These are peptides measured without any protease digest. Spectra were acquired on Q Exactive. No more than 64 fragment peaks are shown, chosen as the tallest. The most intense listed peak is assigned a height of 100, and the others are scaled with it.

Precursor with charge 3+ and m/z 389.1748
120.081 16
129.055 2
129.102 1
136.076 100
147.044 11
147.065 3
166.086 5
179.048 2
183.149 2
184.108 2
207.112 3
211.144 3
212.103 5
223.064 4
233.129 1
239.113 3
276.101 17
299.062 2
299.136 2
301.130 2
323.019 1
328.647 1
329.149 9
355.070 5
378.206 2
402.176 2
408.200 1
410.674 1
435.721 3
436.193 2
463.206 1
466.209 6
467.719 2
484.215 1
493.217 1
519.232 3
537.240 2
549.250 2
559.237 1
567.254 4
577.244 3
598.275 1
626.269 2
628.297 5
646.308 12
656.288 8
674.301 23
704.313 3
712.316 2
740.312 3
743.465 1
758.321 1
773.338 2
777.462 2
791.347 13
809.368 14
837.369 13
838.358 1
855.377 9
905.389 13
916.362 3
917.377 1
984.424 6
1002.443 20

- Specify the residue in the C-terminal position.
  F (phenylalanine).

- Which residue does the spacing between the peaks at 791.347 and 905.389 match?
  Between the peaks lies a gap of 114.042, matching asparagine (N), for which the residue mass is 114.043.

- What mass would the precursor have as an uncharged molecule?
  Evaluating 3 × (m/z − 1.00728) gives 1164.503 Da.

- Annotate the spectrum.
  * 166.086 = y1
* 329.149 = y2
* 466.209 = y3
* 567.254 = y4
* 704.313 = y5
* 791.347 = y6
* 905.389 = y7
* 1002.443 = y8
* 837.369 = b7
* 549.250 = y4-H2O
* 773.338 = y6-H2O
* 984.424 = y8-H2O
* 410.674 = b7-NH3++
* 233.129 = a2
* 809.368 = a7
* 184.108 = int PN-CO
* 212.103 = int PN
* 239.113 = int HT
* 299.136 = int PNS
* 301.130 = int HY
* 402.176 = int THY
* 436.193 = int PNSH
* 463.206 = int SHTH
* 537.240 = int PNSHT
* 674.301 = int PNSHTH
* 120.081 = imm F
* 136.076 = imm Y

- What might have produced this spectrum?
  YPNSHTHYF, confident, 99%

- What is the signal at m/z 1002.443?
  m/z 1002.443: y8, the last 8 residues (PNSHTHYF), charge 1+.

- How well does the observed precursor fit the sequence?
  Error in ppm: +3.2 (calculated m/z 389.1736).

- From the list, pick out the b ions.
  b7.